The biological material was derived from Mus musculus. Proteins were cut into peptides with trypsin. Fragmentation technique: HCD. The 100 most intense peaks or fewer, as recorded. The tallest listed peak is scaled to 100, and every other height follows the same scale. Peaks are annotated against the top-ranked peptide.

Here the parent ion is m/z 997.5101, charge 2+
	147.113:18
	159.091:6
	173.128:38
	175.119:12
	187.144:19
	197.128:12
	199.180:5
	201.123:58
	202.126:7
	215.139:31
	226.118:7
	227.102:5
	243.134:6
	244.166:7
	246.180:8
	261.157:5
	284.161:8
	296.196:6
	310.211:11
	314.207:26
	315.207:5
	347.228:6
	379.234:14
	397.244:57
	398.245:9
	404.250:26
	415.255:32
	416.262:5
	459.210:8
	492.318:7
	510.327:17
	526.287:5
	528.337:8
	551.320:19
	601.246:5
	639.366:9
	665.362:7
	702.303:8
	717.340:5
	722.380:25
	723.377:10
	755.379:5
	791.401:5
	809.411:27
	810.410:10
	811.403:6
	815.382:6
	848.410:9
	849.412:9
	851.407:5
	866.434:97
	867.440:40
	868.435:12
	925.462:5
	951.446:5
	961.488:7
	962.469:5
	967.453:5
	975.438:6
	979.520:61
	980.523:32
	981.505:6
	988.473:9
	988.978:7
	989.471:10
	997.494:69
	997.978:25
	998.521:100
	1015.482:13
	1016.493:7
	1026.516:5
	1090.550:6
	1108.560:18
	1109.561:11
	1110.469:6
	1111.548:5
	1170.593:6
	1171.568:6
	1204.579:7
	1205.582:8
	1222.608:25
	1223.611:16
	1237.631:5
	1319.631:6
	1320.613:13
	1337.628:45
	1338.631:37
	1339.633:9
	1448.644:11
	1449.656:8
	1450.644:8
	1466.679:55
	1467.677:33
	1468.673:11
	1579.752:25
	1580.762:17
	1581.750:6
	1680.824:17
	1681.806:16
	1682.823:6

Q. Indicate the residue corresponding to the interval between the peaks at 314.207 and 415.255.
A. It works out to 101.048, which fits threonine (T) (residue mass 101.048).

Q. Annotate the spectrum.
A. 147.113 [y1+ +K], 246.180 [y2+ +V], 347.228 [y3+ +T], 404.250 [y4+ +G], 551.320 [y5+ +F], 665.362 [y6+ +N], 722.380 [y7+ +G], 809.411 [y8+ +S], 866.434 [y9+ +G], 979.520 [y10+ +L], 1108.560 [y11+ +E], 1222.608 [y12+ +N], 1337.628 [y13+ +D], 1466.679 [y14+ +E], 1579.752 [y15+ +L], 1680.824 [y16+ +T], 201.123 [b2+ +SL], 314.207 [b3+ +L], 415.255 [b4+ +T], 528.337 [b5+ +L], 1015.482 [b9+], 791.401 [y8-H2O+], 1090.550 [y11-H2O+], 1204.579 [y12-H2O+], 1205.582 [y12-NH3+], 1319.631 [y13-H2O+], 1320.613 [y13-NH3+], 1448.644 [y14-H2O+], 296.196 [b3-H2O+], 397.244 [b4-H2O+], 510.327 [b5-H2O+], 639.366 [b6-H2O+], 1111.548 [b10-NH3+], 173.128 [a2+], 187.144 [int(LT-CO)], 197.128 [int(LT-H2O)], 215.139 [int(LT)], 243.134 [int(LE)], 459.210 [int(TLED)], 202.126 [b2+ isotope], 315.207 [b3+ isotope], 398.245 [b4-H2O+ isotope], 416.262 [b4+ isotope], 810.410 [y8+ isotope], 867.440 [y9+ isotope], 980.523 [y10+ isotope], 1016.493 [b9+ isotope], 1109.561 [y11+ isotope], 1223.611 [y12+ isotope], 1338.631 [y13+ isotope], 1339.633 [y13+ 2nd isotope], 1449.656 [y14-H2O+ isotope], 1467.677 [y14+ isotope], 1468.673 [y14+ 2nd isotope], 1580.762 [y15+ isotope]

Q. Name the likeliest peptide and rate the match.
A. SLLTLEDNELGSGNFGTVK
How sure: secure

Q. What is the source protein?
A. Tyrosine-protein kinase SYK (Syk, P48025), residues 362 to 380.

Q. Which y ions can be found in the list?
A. y1, y2, y3, y4, y5, y6, y7, y8, y9, y10, y11, y12, y13, y14, y15 and y16.